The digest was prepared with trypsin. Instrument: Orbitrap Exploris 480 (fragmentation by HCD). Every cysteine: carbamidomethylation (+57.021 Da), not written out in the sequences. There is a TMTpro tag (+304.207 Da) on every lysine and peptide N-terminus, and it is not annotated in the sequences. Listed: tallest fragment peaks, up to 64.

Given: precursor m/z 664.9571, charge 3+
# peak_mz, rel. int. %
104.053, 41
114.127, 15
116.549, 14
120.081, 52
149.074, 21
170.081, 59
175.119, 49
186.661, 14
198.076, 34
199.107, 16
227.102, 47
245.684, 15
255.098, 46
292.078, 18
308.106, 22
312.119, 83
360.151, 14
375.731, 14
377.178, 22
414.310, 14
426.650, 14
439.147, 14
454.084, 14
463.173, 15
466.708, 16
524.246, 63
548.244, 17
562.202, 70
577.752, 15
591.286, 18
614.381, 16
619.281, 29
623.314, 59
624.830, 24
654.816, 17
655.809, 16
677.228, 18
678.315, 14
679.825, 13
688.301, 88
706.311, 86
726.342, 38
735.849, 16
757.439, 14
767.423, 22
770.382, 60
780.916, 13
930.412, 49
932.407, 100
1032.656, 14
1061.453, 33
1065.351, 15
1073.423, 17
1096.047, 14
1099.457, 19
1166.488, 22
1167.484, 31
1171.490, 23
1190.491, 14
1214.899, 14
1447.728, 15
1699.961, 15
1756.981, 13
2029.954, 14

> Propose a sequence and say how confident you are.
Y[+79.9663]ASPEMCFVFSDR
Confidence: confident

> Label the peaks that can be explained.
175.119 y1; 377.178 y3; 524.246 y4; 623.314 y5; 770.382 y6; 930.412 y7; 1061.453 y8; 1190.491 y9; 548.244 b1; 619.281 b2; 706.311 b3; 932.407 b5; 360.151 y3-17; 688.301 b3-18; 591.286 a2; 678.315 a3; 199.107 int PE-28; 227.102 int PE; 292.078 int MC; 308.106 int CF; 439.147 int MCF; 104.053 M immonium; 120.081 F immonium